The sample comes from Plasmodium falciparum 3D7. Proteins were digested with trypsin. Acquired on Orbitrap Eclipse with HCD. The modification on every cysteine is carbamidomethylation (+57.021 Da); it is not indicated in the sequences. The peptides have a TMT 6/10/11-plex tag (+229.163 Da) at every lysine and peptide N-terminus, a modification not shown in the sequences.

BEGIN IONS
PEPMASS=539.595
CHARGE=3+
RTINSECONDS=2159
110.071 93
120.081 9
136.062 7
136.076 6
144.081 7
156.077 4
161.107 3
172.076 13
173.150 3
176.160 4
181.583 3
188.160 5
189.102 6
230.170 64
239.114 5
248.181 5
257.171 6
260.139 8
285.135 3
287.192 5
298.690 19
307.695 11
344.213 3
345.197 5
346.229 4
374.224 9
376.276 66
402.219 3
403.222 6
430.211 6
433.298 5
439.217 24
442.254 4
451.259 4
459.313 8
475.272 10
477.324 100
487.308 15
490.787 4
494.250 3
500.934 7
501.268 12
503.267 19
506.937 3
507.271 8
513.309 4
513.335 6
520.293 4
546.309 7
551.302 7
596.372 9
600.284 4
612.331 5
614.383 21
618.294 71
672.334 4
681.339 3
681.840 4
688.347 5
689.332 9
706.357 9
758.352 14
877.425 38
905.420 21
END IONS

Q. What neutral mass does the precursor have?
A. Computed: 1615.763 Da. Method: (m/z − 1.00728) × 3.

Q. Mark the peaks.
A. y2+ = 477.324; Imm-H = 110.071; b4+ = 618.294; y1+ = 376.276; intact tag = 230.170; b7-H3PO4+ = 905.420; y3+ = 614.383; y3-H2O++ = 298.690; b3+ = 503.267; b6-H3PO4+ = 758.352; y3++ = 307.695; a3+ = 475.272; Imm-F = 120.081; b2+ = 374.224; b5+ = 689.332; y3-H2O+ = 596.372; y2-H2O+ = 459.313; int(HT) = 239.114; b1+ = 287.192; b4-H2O+ = 600.284; a2+ = 346.229; y6-H3PO4++ = 451.259; int(FH) = 285.135; p-H3PO4+++ = 506.937

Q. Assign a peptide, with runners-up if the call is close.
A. GSEDAS[+79.9663]FHTK (prob. 0.99)